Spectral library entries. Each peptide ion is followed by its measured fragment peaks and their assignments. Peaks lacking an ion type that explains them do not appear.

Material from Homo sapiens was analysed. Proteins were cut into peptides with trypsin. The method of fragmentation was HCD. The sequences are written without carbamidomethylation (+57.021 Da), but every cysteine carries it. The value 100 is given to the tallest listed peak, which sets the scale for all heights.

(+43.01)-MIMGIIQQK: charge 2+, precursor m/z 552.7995
84.045 3 Q-NH3 immonium
84.082 7 K-NH3 immonium
86.097 67 L/I immonium
101.072 5 Q immonium
104.053 34 M immonium
129.103 21 y1-H2O
130.087 3 y1-NH3
147.059 30 a1
147.113 7 y1
175.054 100 b1
217.137 26 IM-CO internal
242.150 12 IQ internal
245.131 6 IM internal
257.124 4 QQ internal
257.161 7 y2-H2O
258.145 14 y2-NH3
275.171 7 y2
288.138 25 b2
302.153 16 IMG internal
370.209 4 IQQ internal
385.219 19 y3-H2O
386.205 5 y3-NH3
403.230 5 y3
476.196 4 b4
516.312 17 y4
686.420 25 y6
817.456 16 y7
Probability: 99%

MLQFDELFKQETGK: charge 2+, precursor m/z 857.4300
120.083 12 F immonium
129.105 27 y1-H2O
130.088 4 y1-NH3
147.115 15 y1
186.126 8 y2-H2O
204.138 29 y2
217.140 100 a2
242.154 17 LQ internal
245.080 9 DE internal
245.136 40 b2
248.143 11 QF-CO internal
263.107 4 FD internal
276.138 7 QF internal
276.174 2 FK internal
287.174 3 y3-H2O
305.187 44 y3
345.201 2 a3
358.166 8 DEL internal
373.197 57 b3
374.142 8 FDE-H2O internal
391.167 12 QFD internal
392.154 7 FDE internal
416.219 10 y4-H2O
434.229 19 y4
492.275 2 a4
504.250 3 LQFD internal
505.239 4 FDEL internal
520.270 8 b4
544.281 9 y5-H2O
545.267 22 y5-NH3
562.292 38 y5
635.296 11 b5
690.390 45 y6
726.370 7 y12-H2O^2
726.870 21 y12-NH3^2
735.376 15 y12^2
764.343 9 b6
791.917 9 y13^2
837.459 49 y7
848.444 2 parent-H2O^2
848.932 4 parent-NH3^2
849.430 7 a7
877.431 3 b7
932.526 2 y8-H2O
950.547 32 y8
1024.491 10 b8
1061.583 4 y9-H2O
1079.588 33 y9
1194.619 53 y10
1280.646 3 b10
1281.649 4 b10 isotope
1323.676 7 y11-H2O
1324.690 9 y11-H2O isotope
1341.689 67 y11
1409.702 7 b11
1469.743 16 y12
Probability: 90%